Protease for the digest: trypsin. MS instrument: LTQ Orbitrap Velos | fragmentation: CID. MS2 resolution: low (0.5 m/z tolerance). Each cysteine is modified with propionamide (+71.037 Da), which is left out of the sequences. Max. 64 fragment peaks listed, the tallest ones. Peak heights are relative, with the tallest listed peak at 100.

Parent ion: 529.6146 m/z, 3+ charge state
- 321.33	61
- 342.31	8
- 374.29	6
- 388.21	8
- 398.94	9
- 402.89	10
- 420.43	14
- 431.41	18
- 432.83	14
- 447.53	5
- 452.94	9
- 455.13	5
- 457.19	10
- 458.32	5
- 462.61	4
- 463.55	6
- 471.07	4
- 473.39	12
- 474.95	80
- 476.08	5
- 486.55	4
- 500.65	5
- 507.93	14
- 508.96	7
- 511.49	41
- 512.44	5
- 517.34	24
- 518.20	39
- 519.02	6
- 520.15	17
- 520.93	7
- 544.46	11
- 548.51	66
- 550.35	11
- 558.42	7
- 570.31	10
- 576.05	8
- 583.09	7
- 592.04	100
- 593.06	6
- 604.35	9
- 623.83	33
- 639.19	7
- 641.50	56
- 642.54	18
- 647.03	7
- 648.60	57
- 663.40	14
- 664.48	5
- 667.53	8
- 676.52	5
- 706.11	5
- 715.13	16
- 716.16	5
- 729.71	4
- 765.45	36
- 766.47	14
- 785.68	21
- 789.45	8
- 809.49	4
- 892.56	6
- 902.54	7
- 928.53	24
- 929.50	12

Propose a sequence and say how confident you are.
QYLSFSGYPAGLKR
P(correct): 99%

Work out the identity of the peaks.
{"y11^2": 592.04, "y9^2": 474.95, "y10^2": 548.51, "y6^2": 321.33, "y12^2": 648.60, "y6": 641.50, "y8^2": 431.41, "y6 13C": 642.54, "y12^3": 432.83, "y4": 473.39, "y5": 544.46, "y7^2": 402.89, "b3-17": 388.21}

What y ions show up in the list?
y4, y5, y6, y7, y8, y9, y10, y11 and y12.

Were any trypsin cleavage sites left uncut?
The enzyme failed to cut after K13, giving a count of 1.

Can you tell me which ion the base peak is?
It is y11^2 at m/z 592.04: the last 11 residues (SFSGYPAGLKR), charge 2+.

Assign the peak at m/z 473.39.
m/z 473.39 is labelled y4, which refers to the last 4 residues (GLKR), charge 1+.